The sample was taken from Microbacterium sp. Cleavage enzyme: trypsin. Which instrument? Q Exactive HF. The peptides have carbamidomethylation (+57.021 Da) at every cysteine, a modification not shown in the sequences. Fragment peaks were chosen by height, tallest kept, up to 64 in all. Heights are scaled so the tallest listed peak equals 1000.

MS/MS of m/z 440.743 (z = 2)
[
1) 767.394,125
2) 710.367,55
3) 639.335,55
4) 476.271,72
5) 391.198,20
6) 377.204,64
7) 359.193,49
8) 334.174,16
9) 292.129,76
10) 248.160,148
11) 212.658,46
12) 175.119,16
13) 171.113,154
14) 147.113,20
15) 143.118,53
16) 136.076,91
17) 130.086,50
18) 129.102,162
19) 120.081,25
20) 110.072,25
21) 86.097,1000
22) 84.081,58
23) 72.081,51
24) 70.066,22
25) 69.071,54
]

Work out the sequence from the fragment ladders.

Precursor at m/z 440.743 and 2+, hence neutral mass 879.471 Da.

y fragments, read from the C-terminus, starting with one water and one proton (19.018):
y1 147.113: +128.095 = K
y2 248.160: +101.047 = T
y3 377.204: +129.044 = E
y4 476.271: +99.067 = V
y5 639.335: +163.064 = Y
y6 710.367: +71.032 = A
y7 767.394: +57.027 = G
Gap from the last y ion to MH+: 113.08 = L/I

The spectrum is assigned to IGAYVETK, calculated mass 879.470 Da. The ladders do not distinguish L from I.

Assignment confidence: 99%
Peaks accounted for: L/I immonium = 86.097, y1-H2O+ = 129.102, b2+ = 171.113, y2+ = 248.160, y7+ = 767.394, Y immonium = 136.076, internal GAY = 292.129, y4+ = 476.271, y3+ = 377.204, K-NH3 immonium = 84.081, y5+ = 639.335, y6+ = 710.367, a2+ = 143.118, V immonium = 72.081, y1-NH3+ = 130.086, y3-H2O+ = 359.193, y1+ = 147.113, internal GAYV = 391.198, internal AYV = 334.174